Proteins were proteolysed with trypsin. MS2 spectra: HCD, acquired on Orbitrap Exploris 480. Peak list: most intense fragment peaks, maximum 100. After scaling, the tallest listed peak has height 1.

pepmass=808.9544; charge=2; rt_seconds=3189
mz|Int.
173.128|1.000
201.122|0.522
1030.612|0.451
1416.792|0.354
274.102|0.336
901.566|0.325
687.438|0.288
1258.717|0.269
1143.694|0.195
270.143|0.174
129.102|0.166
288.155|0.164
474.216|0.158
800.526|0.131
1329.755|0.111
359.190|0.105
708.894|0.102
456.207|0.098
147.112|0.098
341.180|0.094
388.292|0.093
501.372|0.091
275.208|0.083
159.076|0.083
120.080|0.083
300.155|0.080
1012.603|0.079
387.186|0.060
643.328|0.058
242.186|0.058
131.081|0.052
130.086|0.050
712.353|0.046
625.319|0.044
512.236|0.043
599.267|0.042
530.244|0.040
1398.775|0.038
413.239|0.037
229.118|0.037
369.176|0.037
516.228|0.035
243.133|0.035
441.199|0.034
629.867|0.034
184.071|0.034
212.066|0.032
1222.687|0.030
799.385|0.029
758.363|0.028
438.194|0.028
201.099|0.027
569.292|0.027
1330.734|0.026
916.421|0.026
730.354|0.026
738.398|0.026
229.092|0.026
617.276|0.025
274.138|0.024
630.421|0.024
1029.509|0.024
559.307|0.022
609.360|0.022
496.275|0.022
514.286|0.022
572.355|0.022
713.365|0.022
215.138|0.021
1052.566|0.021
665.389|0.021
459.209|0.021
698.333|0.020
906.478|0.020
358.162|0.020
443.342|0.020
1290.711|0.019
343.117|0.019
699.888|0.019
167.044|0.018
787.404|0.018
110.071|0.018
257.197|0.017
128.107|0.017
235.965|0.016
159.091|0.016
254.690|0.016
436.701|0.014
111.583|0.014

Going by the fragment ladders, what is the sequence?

The precursor is at m/z 808.9544, its charge is 2+, and its neutral mass is 1615.894 Da.

Stepping through the y ions from the C-terminus, beginning from water plus a proton (19.018):
y1 147.112: +128.094 = K
y2 275.208: +128.096 = K
y3 388.292: +113.084 = L/I
y4 501.372: +113.080 = L/I
y5 630.421: +129.049 = E
y6 687.438: +57.017 = G
y7 800.526: +113.088 = L/I
y8 901.566: +101.040 = T
y9 1030.612: +129.046 = E
y10 1143.694: +113.082 = L/I
y11 1258.717: +115.023 = D
y12 1329.755: +71.038 = A
y13 1416.792: +87.037 = S
MH+ minus the last y ion: 200.11 = possibly L/I + S, or T + V

The b-ion series, read from the N-terminus, with a start of 1.007 (one proton):
b2 201.122: +200.115 = possibly L/I + S, or T + V
b3 288.155: +87.033 = S
b4 359.190: +71.035 = A
b5 474.216: +115.026 = D

These steps get as far as {200.115}SADLETLGELLKK, leaving the gaps open. L stands for leucine or isoleucine, which have the same mass.

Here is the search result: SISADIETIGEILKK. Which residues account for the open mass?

200.115 Da is SI, whose residues add up to 200.116.
The peptide's calculated mass is 1615.903 Da.

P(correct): 99%
Annotated peaks: [(147.112, "y1 +K"), (275.208, "y2 +K"), (388.292, "y3 +L"), (501.372, "y4 +I"), (630.421, "y5 +E"), (687.438, "y6 +G"), (800.526, "y7 +I"), (901.566, "y8 +T"), (1030.612, "y9 +E"), (1143.694, "y10 +I"), (572.355, "y10^2"), (1258.717, "y11 +D"), (629.867, "y11^2"), (1329.755, "y12 +A"), (665.389, "y12^2"), (1416.792, "y13 +S"), (708.894, "y13^2"), (201.122, "b2 +SI"), (288.155, "b3 +S"), (359.190, "b4 +A"), (474.216, "b5 +D"), (129.102, "y1-H2O"), (130.086, "y1-NH3"), (257.197, "y2-H2O"), (1012.603, "y9-H2O"), (1398.775, "y13-H2O"), (699.888, "y13-H2O^2"), (270.143, "b3-H2O"), (341.180, "b4-H2O"), (456.207, "b5-H2O"), (569.292, "b6-H2O"), (698.333, "b7-H2O"), (799.385, "b8-H2O"), (173.128, "a2"), (131.081, "int. SA-CO"), (159.076, "int. SA"), (215.138, "int. TI"), (229.118, "int. DI"), (242.186, "int. LK"), (243.133, "int. IE"), (274.102, "int. SAD"), (300.155, "int. ADI"), (358.162, "int. DIE"), (387.186, "int. ISAD"), (413.239, "int. IGEI"), (459.209, "int. DIET")]